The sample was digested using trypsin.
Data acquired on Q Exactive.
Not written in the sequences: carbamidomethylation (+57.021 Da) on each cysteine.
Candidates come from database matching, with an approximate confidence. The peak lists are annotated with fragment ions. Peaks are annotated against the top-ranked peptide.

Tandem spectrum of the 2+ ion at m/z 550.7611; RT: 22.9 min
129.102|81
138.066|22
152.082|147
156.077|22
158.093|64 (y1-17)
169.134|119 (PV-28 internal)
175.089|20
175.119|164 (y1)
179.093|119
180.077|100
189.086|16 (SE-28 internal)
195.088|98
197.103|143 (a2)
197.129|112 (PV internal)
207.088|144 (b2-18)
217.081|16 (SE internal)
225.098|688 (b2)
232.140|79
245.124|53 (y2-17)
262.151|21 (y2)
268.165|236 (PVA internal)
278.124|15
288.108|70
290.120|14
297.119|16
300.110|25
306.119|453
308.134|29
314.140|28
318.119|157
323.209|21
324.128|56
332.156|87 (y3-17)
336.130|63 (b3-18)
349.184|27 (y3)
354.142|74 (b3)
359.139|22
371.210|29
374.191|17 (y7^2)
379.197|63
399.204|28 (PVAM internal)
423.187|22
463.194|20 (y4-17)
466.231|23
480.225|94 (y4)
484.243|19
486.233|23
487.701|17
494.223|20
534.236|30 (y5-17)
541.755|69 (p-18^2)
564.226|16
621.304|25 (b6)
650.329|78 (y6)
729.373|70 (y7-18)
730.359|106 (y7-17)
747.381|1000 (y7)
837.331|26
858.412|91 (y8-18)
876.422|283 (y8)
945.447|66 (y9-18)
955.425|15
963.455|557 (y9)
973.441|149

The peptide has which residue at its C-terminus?
It is arginine (R).

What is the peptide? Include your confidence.
HSEPVAMSSR
Est. probability: 0.99

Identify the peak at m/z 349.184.
What appears at m/z 349.184 is y3, namely the last 3 residues (SSR), charge 1+.

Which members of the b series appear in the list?
b2, b3 and b6.

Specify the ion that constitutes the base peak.
It is y7 at m/z 747.381: the last 7 residues (PVAMSSR), charge 1+.